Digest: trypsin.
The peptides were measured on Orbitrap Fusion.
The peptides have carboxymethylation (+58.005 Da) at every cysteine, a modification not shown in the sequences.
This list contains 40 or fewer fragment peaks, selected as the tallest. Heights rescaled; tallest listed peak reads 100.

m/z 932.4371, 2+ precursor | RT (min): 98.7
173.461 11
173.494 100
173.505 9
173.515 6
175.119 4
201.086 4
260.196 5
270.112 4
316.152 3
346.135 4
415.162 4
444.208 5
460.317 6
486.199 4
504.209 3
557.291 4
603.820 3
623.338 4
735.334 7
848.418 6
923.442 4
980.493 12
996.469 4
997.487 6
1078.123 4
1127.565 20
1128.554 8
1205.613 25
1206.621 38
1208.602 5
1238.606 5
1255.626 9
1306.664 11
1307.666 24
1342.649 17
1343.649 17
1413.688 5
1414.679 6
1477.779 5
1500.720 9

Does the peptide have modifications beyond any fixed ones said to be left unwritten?
None to report.

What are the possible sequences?
EAYSASQFDEFETVLK [0.99]

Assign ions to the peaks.
1127.565 = y9 | 1343.649 = y11 isotope | 1342.649 = y11 | 980.493 = y8 | 1500.720 = y13 | 1255.626 = y10 | 460.317 = y4 | 1414.679 = y12 isotope | 1413.688 = y12 | 1238.606 = y10-NH3 | 260.196 = y2 | 346.135 = b3-H2O | 201.086 = b2 | 923.442 = parent-H2O++ | 504.209 = b5-H2O
Probable co-eluting peptide: LSDAGITPLFLTSQEDR (2+, m/z 931.98): 175.119 = y1 | 316.152 = b3 | 444.208 = b5 | 557.291 = b6 | 1205.613 = y10 | 1306.664 = y11